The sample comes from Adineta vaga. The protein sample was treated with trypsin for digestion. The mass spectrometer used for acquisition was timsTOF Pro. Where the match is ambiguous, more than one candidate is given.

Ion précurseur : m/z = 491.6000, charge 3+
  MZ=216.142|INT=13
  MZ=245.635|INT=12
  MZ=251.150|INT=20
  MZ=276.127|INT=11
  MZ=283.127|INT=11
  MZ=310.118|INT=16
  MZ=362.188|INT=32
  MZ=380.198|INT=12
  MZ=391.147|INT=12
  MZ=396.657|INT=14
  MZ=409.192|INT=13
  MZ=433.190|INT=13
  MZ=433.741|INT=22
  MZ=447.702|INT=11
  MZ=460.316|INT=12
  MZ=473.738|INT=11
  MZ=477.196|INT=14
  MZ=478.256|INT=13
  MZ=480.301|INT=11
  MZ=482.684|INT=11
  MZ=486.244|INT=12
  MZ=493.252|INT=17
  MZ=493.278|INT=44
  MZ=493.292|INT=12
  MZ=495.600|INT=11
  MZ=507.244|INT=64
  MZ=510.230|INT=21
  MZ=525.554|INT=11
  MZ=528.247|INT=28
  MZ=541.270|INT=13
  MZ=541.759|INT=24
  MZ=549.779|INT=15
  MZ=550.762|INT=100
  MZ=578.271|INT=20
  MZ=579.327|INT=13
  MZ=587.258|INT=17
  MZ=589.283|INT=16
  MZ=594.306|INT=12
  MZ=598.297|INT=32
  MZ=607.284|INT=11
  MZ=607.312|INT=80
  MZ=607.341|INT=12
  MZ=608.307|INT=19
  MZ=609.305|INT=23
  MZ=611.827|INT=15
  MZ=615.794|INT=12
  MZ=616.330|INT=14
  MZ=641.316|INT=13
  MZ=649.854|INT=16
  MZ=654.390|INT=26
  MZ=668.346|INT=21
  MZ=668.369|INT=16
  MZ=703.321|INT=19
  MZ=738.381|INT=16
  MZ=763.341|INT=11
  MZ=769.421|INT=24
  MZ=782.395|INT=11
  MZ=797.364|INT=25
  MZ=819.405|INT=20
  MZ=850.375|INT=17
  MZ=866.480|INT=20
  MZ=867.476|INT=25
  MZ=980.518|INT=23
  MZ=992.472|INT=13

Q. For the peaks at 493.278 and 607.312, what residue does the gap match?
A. The gap is 114.034, which matches asparagine (N), residue mass 114.043.

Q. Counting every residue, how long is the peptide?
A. A total of 12 residues.

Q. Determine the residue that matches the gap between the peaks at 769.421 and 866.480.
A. Gap: 97.059 | Match: proline (P) | Residue mass: 97.053

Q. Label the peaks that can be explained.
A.
m/z 460.316: y4
m/z 654.390: y5 +H(cam)
m/z 769.421: y6 +D
m/z 866.480: y7 +P
m/z 433.741: y7^2
m/z 980.518: y8 +N
m/z 611.827: y10^2 +EI
m/z 668.369: y11^2 +L
m/z 251.150: b2 +HL
m/z 380.198: b3 +E
m/z 493.278: b4 +I
m/z 607.312: b5 +N
m/z 819.405: b7 +PD
m/z 507.244: b8^2 +H(cam)
m/z 550.762: b9^2 +S
m/z 362.188: b3-H2O
m/z 541.759: b9-H2O^2
m/z 598.297: b10-H2O^2
m/z 579.327: a5
m/z 310.118: int DH(cam)
m/z 510.230: int DH(cam)SI
m/z 607.284: int PDH(cam)SI

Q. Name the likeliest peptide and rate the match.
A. HLEINPDH(cam)SIIK
Certainty: highly likely